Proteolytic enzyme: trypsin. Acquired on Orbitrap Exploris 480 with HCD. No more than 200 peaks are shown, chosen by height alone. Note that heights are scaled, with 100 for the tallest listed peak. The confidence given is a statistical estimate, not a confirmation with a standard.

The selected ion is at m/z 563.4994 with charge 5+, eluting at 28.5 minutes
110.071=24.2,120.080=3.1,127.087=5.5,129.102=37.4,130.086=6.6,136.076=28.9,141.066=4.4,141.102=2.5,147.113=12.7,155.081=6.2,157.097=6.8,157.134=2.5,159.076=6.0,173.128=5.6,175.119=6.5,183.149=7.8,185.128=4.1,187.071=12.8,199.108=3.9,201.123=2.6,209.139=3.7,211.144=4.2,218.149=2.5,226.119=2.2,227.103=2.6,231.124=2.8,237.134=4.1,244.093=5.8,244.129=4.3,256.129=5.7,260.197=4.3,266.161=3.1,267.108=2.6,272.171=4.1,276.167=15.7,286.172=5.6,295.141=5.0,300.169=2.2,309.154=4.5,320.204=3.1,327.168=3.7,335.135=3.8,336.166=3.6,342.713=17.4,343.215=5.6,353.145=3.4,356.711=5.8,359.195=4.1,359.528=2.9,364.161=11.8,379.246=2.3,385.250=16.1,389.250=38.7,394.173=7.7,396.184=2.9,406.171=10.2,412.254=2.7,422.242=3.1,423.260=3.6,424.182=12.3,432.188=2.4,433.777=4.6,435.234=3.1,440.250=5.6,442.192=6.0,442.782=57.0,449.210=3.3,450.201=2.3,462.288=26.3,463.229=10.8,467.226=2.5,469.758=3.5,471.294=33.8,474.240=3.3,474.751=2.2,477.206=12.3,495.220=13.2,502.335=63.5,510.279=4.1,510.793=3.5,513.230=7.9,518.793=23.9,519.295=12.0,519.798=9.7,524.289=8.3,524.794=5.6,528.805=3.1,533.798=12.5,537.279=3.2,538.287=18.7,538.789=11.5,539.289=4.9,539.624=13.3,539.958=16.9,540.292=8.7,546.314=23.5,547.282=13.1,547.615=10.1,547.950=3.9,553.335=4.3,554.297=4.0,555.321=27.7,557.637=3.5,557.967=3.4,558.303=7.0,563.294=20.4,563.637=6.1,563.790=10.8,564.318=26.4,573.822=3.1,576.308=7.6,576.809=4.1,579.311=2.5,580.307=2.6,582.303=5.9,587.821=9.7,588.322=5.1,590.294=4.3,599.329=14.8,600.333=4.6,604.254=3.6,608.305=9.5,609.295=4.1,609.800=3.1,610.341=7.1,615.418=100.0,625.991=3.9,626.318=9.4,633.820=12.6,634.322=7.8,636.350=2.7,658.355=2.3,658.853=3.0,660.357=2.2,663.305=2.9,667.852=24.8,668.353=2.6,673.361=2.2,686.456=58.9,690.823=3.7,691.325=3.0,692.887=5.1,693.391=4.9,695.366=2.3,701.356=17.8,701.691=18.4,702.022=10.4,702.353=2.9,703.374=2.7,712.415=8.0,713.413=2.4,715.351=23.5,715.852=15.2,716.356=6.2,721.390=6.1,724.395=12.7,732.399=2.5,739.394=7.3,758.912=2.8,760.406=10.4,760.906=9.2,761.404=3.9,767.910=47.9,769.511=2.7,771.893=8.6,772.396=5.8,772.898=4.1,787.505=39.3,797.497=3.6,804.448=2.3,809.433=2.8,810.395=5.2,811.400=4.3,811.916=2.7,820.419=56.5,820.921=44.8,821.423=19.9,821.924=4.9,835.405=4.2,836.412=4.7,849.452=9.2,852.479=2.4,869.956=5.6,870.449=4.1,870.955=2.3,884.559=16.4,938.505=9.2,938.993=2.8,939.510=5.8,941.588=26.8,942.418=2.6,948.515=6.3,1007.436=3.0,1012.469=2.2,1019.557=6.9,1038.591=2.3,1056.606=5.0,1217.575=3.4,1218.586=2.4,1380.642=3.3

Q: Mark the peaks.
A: 110.071 = immonium H, 127.087 = b3(3+), 129.102 = y1-18, 130.086 = y1-17, 136.076 = immonium Y, 147.113 = y1, 260.197 = y2, 266.161 = b2, 300.169 = b5(2+), 356.711 = b6(2+), 359.195 = b9(3+), 359.528 = b9(3+) 13C, 364.161 = internal-PEH, 379.246 = b3, 423.260 = y3, 463.229 = internal-PEHV, 469.758 = b8(2+), 510.279 = y8-17(2+), 518.793 = y8(2+), 519.295 = y8(2+) 13C, 519.798 = y8(2+) 13C2, 538.287 = b9(2+), 538.789 = b9(2+) 13C, 539.289 = b9(2+) 13C2, 547.282 = y13(3+), 547.615 = y13(3+) 13C, 547.950 = y13(3+) 13C2, 576.308 = y9(2+), 576.809 = y9(2+) 13C, 579.311 = b10-17(2+), 580.307 = y14(3+), 582.303 = b5-17, 587.821 = b10(2+), 588.322 = b10(2+) 13C, 599.329 = b5, 600.333 = b5 13C, 625.991 = y15(3+), 633.820 = y10(2+), 634.322 = y10(2+) 13C, 636.350 = b11(2+), 692.887 = b12(2+), 693.391 = b12(2+) 13C, 701.356 = y17(3+), 701.691 = y17(3+) 13C, 702.022 = y17(3+) 13C2, 702.353 = y17(3+) 13C3, 712.415 = b6, 713.413 = b6 13C, 715.351 = y11(2+), 715.852 = y11(2+) 13C, 716.356 = y11(2+) 13C2, 771.893 = y12(2+), 772.396 = y12(2+) 13C, 772.898 = y12(2+) 13C2, 820.419 = y13(2+), 820.921 = y13(2+) 13C, 821.423 = y13(2+) 13C2, 821.924 = y13(2+) 13C3, 869.956 = y14(2+), 938.505 = b8, 939.510 = b8 13C, 1019.557 = y8-17

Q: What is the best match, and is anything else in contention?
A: KHLGYLPEHVPLYDDQRVTEYLK (prob. 99%)
Likely co-fragmented peptide: ADGPTALILTR (2+, m/z 564.33): 175.119 = y1, 187.071 = b2, 244.093 = b3, 276.167 = y2, 389.250 = y3, 442.192 = b5, 502.335 = y4, 513.230 = b6, 615.418 = y5, 626.318 = b7, 686.456 = y6, 739.394 = b8, 787.505 = y7, 852.479 = b9, 884.559 = y8, 1056.606 = y10